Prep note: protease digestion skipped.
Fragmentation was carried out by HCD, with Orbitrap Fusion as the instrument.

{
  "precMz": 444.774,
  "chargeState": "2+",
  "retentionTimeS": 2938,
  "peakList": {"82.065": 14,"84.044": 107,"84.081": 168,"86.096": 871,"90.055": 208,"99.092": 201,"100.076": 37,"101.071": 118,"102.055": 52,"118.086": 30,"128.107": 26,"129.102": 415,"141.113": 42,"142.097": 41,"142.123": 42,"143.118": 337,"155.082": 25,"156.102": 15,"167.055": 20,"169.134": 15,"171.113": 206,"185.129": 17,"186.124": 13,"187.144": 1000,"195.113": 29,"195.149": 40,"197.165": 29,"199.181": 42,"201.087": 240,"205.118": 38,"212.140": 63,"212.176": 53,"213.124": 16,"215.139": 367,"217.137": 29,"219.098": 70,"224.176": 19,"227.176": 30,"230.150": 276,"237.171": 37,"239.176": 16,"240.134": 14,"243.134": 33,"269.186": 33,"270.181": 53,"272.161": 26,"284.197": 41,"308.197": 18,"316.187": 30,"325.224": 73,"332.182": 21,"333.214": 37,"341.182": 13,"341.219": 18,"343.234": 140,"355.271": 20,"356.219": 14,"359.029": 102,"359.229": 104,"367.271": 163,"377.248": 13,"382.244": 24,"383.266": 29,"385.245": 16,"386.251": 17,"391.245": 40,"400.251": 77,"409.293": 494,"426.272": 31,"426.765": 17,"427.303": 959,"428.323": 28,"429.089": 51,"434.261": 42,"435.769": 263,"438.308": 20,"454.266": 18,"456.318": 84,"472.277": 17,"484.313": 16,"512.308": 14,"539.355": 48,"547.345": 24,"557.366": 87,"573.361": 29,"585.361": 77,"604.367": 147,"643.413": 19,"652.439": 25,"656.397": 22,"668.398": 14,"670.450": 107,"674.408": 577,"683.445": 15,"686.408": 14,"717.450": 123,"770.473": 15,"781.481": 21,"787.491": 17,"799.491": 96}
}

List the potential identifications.
TLTKIIEA, 0.99

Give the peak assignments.
y1+ at 90.055, y2+ at 219.098, y3+ at 332.182, y5+ at 573.361, y6+ at 674.408, y7+ at 787.491, b2+ at 215.139, b3+ at 316.187, b5+ at 557.366, b6+ at 670.450, b7+ at 799.491, b7++ at 400.251, y2-H2O+ at 201.087, y6-H2O+ at 656.397, y7-NH3+ at 770.473, y7-H2O++ at 385.245, b4-H2O+ at 426.272, b5-H2O+ at 539.355, b5-H2O++ at 270.181, b6-H2O+ at 652.439, b7-H2O+ at 781.481, b7-H2O++ at 391.245, a2+ at 187.144, parent-H2O++ at 435.769, int(II-CO) at 199.181, int(TK-H2O) at 212.140, int(II) at 227.176, int(TK) at 230.150, int(IE) at 243.134, int(LTK-H2O) at 325.224, int(LTK) at 343.234, int(KII) at 355.271, int(IIE) at 356.219, int(LTKI) at 456.318, int(KIIE) at 484.313, immonium E-H2O at 84.044, immonium K-NH3 at 84.081, immonium L/I at 86.096, immonium E at 102.055

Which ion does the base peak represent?
m/z 187.144 represents a2+, namely the first 2 residues (TL), charge 1+, minus CO.